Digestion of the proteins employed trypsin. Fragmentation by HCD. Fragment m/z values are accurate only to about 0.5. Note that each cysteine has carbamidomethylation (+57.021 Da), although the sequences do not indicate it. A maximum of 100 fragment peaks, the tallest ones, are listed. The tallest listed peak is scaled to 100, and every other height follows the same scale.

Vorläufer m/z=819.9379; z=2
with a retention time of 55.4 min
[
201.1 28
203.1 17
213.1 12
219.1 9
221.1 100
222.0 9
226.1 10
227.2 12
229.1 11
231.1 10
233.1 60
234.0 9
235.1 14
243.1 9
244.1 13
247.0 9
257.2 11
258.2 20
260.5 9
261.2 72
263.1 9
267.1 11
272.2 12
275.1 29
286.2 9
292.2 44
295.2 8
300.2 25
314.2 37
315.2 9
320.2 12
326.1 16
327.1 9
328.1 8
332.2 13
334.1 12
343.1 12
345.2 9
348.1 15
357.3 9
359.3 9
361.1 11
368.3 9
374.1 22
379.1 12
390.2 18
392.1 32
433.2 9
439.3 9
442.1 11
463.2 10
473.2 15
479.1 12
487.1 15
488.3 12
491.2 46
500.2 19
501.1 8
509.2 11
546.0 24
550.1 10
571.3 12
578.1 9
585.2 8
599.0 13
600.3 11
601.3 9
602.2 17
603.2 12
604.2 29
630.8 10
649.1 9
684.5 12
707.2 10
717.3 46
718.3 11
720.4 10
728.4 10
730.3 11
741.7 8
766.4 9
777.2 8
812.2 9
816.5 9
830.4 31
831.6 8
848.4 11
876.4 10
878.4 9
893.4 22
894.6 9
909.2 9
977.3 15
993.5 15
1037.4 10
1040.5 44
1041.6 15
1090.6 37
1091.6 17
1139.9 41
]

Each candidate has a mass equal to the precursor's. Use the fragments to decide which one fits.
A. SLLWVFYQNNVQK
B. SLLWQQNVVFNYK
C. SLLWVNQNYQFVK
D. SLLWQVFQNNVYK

Candidate A, SLLWVFYQNNVQK. b and y ions with a match: 14 for A, 6 for B, 7 for C and 4 for D.

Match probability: 99%
Fragment ions: y8 (1040.5), b3 (314.2), y2 (275.1), b2 (201.1), y7 (893.4), y3 (374.1), b4 (500.2), y5 (602.2), y8 isotope (1041.6), a5 (571.3), y6 (730.3), y7-NH3 (876.4), b8 (1037.4), b6-H2O (728.4), a3 (286.2), y7 isotope (894.6), y5-NH3 (585.2), b4 isotope (501.1)